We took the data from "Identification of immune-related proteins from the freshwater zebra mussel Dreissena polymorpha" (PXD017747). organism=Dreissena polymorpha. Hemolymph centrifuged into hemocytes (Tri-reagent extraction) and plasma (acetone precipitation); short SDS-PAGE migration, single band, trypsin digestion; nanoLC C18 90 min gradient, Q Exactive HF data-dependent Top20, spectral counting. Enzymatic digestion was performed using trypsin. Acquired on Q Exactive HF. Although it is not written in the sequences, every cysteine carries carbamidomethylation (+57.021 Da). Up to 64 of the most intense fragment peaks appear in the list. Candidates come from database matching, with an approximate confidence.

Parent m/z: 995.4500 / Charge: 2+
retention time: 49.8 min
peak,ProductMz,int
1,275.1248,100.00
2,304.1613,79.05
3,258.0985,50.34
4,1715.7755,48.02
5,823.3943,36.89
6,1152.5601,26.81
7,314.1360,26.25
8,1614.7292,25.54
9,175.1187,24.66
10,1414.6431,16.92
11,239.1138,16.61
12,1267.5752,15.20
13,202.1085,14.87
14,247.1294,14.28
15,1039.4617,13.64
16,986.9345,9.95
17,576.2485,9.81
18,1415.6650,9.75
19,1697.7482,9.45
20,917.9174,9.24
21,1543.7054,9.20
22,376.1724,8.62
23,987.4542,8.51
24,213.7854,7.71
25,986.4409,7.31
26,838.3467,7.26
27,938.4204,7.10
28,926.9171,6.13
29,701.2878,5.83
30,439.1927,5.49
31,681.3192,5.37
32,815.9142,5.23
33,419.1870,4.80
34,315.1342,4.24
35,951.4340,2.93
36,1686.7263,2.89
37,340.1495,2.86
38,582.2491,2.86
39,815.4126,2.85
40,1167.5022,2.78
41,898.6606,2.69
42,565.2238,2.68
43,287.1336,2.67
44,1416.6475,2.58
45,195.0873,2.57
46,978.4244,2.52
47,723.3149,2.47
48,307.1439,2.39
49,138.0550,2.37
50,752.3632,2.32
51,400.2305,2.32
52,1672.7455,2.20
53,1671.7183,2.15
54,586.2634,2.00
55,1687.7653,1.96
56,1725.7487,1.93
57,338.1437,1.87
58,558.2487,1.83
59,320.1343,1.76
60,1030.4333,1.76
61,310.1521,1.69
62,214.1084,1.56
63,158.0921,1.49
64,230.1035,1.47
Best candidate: HHTAEFDITDAAVYDER
Probability correct: 0.99
Formula: C86H124N24O31; Calculated monoisotopic mass: 1988.8864 Da; Bond coverage: 16 of 16; Measured neutral mass: 1988.885 Da; Order not fixed by the main ion series: none
Peak identities:
158.0921 → y1-NH3
175.1187 → y1
239.1138 → internal HT
247.1294 → a2
275.1248 → b2
287.1336 → y2-NH3
304.1613 → y2
310.1521 → internal HTA
376.1724 → b3
419.1870 → y3
439.1927 → internal HTAE
558.2487 → b5-H2O
565.2238 → y4-NH3
576.2485 → b5
582.2491 → y4
681.3192 → y5
723.3149 → b6
752.3632 → y6
823.3943 → y7
838.3467 → b7
917.9174 → y16-H2O^2
926.9171 → y16^2
938.4204 → y8
951.4340 → b8
986.4409 → parent-H2O^2
986.9345 → parent-NH3^2
1039.4617 → y9
1152.5601 → y10
1167.5022 → b10
1267.5752 → y11
1414.6431 → y12
1543.7054 → y13
1614.7292 → y14
1686.7263 → b15
1697.7482 → y15-H2O
1715.7755 → y15